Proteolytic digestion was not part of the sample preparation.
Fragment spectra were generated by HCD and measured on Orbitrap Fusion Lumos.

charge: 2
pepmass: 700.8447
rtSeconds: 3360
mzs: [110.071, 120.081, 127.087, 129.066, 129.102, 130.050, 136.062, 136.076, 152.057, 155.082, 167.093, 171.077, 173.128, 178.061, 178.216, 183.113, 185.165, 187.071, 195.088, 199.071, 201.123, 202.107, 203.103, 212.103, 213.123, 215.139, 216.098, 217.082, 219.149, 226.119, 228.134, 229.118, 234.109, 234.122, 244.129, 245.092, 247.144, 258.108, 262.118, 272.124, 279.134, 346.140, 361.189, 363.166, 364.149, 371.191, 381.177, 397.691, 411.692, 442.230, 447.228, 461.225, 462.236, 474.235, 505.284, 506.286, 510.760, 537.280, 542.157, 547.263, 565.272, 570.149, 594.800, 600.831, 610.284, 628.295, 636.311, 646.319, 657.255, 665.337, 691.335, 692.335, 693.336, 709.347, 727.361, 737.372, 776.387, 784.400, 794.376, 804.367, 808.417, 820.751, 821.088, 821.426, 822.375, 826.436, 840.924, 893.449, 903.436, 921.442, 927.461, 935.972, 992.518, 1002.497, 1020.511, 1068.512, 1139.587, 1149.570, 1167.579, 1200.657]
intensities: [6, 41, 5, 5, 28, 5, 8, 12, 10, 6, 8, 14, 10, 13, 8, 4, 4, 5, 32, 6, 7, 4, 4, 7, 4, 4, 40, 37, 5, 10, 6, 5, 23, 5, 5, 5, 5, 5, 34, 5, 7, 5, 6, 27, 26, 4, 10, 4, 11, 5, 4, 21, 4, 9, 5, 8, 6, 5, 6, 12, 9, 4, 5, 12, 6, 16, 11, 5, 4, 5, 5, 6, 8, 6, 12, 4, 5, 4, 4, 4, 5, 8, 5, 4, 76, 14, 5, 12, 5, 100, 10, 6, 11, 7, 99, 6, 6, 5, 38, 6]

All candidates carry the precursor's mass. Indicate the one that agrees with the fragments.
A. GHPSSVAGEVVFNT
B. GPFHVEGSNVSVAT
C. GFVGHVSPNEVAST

A, sequence GHPSSVAGEVVFNT. Matched ions (b and y): 13 for A, 1 for B and 3 for C.

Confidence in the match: near certain, 99%
Fragment matches: Imm-H at 110.071, Imm-F at 120.081, int. AG at 129.066, a2 at 167.093, int. GE at 187.071, b2 at 195.088, int. EV-CO at 201.123, y2-H2O at 216.098, y2-NH3 at 217.082, int. VF-CO at 219.149, int. VAG at 228.134, int. EV at 229.118, y2 at 234.109, int. FN-CO at 234.122, int. VF at 247.144, int. AGE at 258.108, int. FN at 262.118, int. PSS at 272.124, int. VFN at 361.189, y3-H2O at 363.166, y3-NH3 at 364.149, int. PSSV at 371.191, y3 at 381.177, b9++ at 411.692, int. PSSVA at 442.230, b10++ at 461.225, y4-H2O at 462.236, b11++ at 510.760, a6 at 537.280, b6-H2O at 547.263, b6 at 565.272, b7 at 636.311, a8 at 665.337, y6-NH3 at 691.335, prec-NH3++ at 692.335, b8 at 693.336, a9 at 794.376, b9-H2O at 804.367, b9 at 822.375, a10 at 893.449, b10-H2O at 903.436, b10 at 921.442, a11 at 992.518, b11-H2O at 1002.497, b11 at 1020.511, a12 at 1139.587, b12-H2O at 1149.570, b12 at 1167.579